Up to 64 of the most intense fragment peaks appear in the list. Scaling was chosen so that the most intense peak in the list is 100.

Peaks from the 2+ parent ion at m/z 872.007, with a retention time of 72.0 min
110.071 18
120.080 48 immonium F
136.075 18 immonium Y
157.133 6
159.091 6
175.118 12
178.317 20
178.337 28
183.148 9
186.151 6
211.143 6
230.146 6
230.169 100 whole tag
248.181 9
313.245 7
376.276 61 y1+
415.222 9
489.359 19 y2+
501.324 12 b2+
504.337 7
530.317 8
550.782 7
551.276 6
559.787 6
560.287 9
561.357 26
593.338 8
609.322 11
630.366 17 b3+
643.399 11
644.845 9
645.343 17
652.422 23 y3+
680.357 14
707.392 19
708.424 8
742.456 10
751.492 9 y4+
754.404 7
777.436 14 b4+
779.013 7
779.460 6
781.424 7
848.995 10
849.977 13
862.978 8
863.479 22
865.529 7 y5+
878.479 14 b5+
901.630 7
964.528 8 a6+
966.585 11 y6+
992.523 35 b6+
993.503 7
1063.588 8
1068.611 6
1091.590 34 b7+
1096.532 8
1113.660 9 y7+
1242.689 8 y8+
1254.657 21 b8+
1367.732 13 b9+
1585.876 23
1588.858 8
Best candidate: (+229.16)-AK(+72.02)EFTNVYIK(+229.16)
Chance of being right: 75%
Observed mass: 1741.999 Da

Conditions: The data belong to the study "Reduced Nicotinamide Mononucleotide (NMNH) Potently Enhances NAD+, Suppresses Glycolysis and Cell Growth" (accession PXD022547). Organism of origin: Homo sapiens. Conditions of this sample: material: cultured cells. Peptides were produced with trypsin as the protease. For these measurements the instrument was Orbitrap Fusion Lumos and fragmentation was done by HCD.